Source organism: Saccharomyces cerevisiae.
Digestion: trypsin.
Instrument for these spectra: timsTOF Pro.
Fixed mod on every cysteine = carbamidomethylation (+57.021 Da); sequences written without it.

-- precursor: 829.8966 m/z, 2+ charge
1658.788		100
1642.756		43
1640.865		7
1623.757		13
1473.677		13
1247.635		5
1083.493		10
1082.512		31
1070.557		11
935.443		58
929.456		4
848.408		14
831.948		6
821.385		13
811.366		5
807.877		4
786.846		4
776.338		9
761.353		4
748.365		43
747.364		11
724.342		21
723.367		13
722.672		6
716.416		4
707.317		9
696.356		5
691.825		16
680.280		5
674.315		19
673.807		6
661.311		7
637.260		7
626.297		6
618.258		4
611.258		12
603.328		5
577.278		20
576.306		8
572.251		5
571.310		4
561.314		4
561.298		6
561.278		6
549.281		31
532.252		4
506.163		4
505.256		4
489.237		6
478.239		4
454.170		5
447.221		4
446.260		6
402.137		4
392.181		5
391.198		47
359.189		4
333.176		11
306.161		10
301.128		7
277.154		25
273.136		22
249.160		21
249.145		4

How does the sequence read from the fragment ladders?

Neutral precursor mass: 1657.779 Da, from m/z 829.8966 at charge 2+.

In the y series, reading runs from the C-terminus and begins at water plus a proton (19.018):
y(n) 333.176: +314.158 = a gap that could be K + W
y(n) 446.260: +113.084 = L/I
y(n) 561.278: +115.018 = D
y(n) 747.364: +186.086 = W
y(n) 848.408: +101.044 = T
y(n) 935.443: +87.035 = S
y(n) 1082.512: +147.069 = F
Beyond the last y ion, up to the whole peptide (MH+): 576.27 = a gap (residues unknown)

Series: b; read from: N-terminus; start: a proton (1.007):
b2 277.154: +276.147 = a gap that could be L/I + Y
b3 391.198: +114.044 = N
b4 577.278: +186.080 = W
b5 724.342: +147.064 = F
b6 811.366: +87.024 = S

These steps get as far as <gap 276.147>NWFSTWDL<gap 314.158>, leaving the gaps open. Any L could be I.

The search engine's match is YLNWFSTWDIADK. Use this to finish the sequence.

- YL: calculated 276.147, observed 276.147
- ADK: calculated 314.159, observed 314.158
Whole peptide: calculated 1657.778 Da, measured 1657.779.

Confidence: secure, 99%
Peak identities: 333.18 is y(3); 446.26 is y(4); 561.28 is y(5); 747.36 is y(6); 848.41 is y(7); 935.44 is y(8); 1082.51 is y(9); 691.83 is y(11)++; 748.37 is y(12)++; 277.15 is b(2); 391.20 is b(3); 577.28 is b(4); 724.34 is b(5); 811.37 is b(6); 707.32 is b(5)-NH3; 249.16 is a(2); 549.28 is a(4); 821.39 is precursor-NH3++; 1658.79 is precursor; 273.14 is internal NW-CO; 301.13 is internal NW